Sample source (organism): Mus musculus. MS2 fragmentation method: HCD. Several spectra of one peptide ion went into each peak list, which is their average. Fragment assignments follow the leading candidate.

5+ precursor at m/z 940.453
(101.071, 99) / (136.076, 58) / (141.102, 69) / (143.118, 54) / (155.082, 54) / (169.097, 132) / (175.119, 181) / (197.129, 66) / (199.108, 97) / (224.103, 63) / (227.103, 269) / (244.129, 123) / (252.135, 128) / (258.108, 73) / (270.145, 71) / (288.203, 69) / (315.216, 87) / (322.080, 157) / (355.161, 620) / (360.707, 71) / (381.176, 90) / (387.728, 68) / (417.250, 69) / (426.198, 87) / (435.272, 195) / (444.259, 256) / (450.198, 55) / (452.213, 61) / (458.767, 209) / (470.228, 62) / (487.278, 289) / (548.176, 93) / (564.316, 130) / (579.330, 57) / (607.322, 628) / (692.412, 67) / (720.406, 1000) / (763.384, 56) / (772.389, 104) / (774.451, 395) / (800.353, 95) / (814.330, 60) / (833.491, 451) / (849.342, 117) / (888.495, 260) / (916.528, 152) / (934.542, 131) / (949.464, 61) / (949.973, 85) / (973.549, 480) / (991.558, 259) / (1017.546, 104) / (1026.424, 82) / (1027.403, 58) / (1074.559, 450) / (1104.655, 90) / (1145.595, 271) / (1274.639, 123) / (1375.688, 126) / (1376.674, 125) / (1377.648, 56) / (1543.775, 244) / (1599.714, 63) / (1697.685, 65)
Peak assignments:
- 175.119: y(1)
- 288.203: y(2)
- 435.272: y(3)
- 564.316: y(4)
- 774.451: y(6)
- 387.728: y(6)++
- 888.495: y(7)
- 1017.546: y(8)
- 1074.559: y(9)
- 1145.595: y(10)
- 1274.639: y(11)
- 1375.688: y(12)
- 1543.775: y(14)
- 772.389: y(14)++
- 949.464: y(17)++
- 315.216: b(2)
- 444.259: b(3)
- 607.322: b(4)
- 720.406: b(5)
- 833.491: b(6)
- 934.542: b(7)
- 991.558: b(8)
- 763.384: y(14)-H2O++
- 916.528: b(7)-H2O
- 973.549: b(8)-H2O
- 579.330: a(4)
- 692.412: a(5)
- 141.102: internal-AP-CO
- 155.082: internal-PG
- 169.097: internal-AP
- 199.108: internal-PE-CO
- 227.103: internal-PE
- 244.129: internal-GSV
- 252.135: internal-PAT-H2O
- 258.108: internal-QE
- 270.145: internal-PAT
- 322.080: internal-PGS[Phospho]
- 355.161: internal-PEQ
- 426.198: internal-QAPE
- 452.213: internal-PEQP
- 470.228: internal-PATEA
- 548.176: internal-PGS[Phospho]PE
- 101.071: imm. Q
- 136.076: imm. Y
- 949.973: y(17)++ isotope
- 1376.674: y(12) isotope
Suggested sequence: [iTRAQ4plex]-AVEYLLTGIPGS[Phospho]PEPEHGSVQESQAPEQPATEAGENPLEFLR - 75% / [iTRAQ4plex]-AVEYLLTGIPGSPEPEHGS[Phospho]VQESQAPEQPATEAGENPLEFLR - 10% / [iTRAQ4plex]-AVEYLLTGIPGSPEPEHGSVQES[Phospho]QAPEQPATEAGENPLEFLR - 10%